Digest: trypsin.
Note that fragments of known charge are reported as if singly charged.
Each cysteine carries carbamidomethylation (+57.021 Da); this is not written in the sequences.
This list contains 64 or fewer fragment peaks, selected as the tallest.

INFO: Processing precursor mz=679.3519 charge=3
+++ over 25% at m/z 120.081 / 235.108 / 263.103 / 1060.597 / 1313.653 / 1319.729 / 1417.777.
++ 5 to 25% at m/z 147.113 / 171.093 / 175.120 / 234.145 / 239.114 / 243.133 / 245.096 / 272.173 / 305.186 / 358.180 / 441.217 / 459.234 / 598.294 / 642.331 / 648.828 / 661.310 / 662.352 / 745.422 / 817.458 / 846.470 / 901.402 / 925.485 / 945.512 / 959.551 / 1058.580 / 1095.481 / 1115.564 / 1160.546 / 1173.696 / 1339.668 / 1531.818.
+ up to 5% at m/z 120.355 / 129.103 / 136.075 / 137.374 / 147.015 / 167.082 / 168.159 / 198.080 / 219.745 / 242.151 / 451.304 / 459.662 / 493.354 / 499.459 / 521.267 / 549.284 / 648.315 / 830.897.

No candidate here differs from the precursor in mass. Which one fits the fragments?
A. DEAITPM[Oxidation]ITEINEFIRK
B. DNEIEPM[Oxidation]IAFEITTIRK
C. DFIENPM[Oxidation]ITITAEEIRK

Pick C, DFIENPM[Oxidation]ITITAEEIRK. Looking at matched b and y ions, we get 1 for A, 1 for B and 9 for C.

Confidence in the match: 99%
Peak assignments:
147.11,y1
745.42,y6
846.47,y7
959.55,y8
1060.60,y9
1173.70,y10
1417.78,y12
1531.82,y13
263.10,b2
129.10,y1-H2O
245.10,b2-H2O
358.18,b3-H2O
235.11,a2
120.08,imm(F)